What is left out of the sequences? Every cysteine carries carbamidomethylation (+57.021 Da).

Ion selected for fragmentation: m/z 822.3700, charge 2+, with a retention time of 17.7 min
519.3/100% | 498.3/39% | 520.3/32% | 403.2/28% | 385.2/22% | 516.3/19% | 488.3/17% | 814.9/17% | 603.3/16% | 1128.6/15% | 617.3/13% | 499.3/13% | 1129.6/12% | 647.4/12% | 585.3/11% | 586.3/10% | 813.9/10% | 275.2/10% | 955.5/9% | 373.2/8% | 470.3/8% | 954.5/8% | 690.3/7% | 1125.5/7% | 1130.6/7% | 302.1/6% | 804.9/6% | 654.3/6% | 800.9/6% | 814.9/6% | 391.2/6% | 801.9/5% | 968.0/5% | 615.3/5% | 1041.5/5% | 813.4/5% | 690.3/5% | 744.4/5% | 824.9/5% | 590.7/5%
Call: N[Deamidated]GETISSCFQPFQK [strong, 95%]
Mods: deamidation on N1 | Chemical formula: C71H106N18O25S | Measured neutral mass: 1642.725 Da | Order not fixed by the main ion series: N1-E3, C8-F9, P11-F12, Q13-K14
Peaks accounted for:
y2 275.2
y4 519.3
y5 647.4
y7 954.5
y8 1041.5
y9 1128.6
b3 302.1
b4 403.2
b5 516.3
b6 603.3
b7 690.3
b10 1125.5
b4-H2O 385.2
b5-H2O 498.3
b6-H2O 585.3
a5 488.3
p-H2O(2+) 813.4
y4+i 520.3
y9+i 1129.6

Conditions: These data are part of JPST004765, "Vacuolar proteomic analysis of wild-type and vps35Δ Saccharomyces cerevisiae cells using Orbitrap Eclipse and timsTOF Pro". Biological source: Saccharomyces cerevisiae. Experimental condition: strain: BY4741; material: isolated vacuoles; genotype: vps35 deletion; time: stationary phase. Digestion enzyme: trypsin. Low-resolution MS/MS; allow 0.5 m/z on fragment masses.